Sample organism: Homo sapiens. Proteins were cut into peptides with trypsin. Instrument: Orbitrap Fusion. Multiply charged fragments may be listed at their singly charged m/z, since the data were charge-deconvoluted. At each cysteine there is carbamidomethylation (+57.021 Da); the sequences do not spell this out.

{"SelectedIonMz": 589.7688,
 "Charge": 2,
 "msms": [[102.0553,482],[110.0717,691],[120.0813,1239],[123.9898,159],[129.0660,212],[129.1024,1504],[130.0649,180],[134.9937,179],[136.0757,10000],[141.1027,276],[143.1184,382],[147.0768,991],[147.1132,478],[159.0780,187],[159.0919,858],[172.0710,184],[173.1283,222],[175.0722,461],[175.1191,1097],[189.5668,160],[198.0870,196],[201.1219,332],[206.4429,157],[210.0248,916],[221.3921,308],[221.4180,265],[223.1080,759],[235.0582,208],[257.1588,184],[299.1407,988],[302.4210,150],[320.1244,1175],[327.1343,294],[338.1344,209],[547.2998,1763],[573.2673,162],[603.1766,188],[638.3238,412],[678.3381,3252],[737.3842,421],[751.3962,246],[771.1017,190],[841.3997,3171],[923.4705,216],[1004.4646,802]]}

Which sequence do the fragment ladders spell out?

The precursor sits at m/z 589.7688 with charge 2+, so the neutral mass is 1177.523 Da.

y series, C-terminal end first, starting from the mass of water plus a proton (19.018):
y1 175.1191: +156.1013 = R
y? 547.2998: +372.1807 = a gap that this step does not resolve
y? 678.3381: +131.0383 = M
y? 841.3997: +163.0616 = Y
y? 1004.4646: +163.0649 = Y
End of the y ladder to MH+: 174.07 = perhaps S + S

Start at 1.007 (a proton) and follow the b series from the N-terminus:
b2 175.0722: +174.0649 = perhaps S + S
b3 338.1344: +163.0622 = Y

So far the sequence reads [gap 174.0649]YYM[gap 372.1807]R, with masses in place of the unread parts.

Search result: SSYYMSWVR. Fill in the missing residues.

Gap 174.0649 -> SS (174.064)
Gap 372.1807 -> SWV (372.180)
The whole peptide comes to 1177.523 Da, against 1177.523 measured.

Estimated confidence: 99%
Peak identities: 175.1191 y1 | 547.2998 y4 | 678.3381 y5 | 841.3997 y6 | 1004.4646 y7 | 175.0722 b2 | 338.1344 b3 | 257.1588 y2-NH3 | 320.1244 b3-H2O | 147.0768 a2 | 299.1407 internal YY-CO | 327.1343 internal YY | 136.0757 immonium Y | 159.0919 immonium W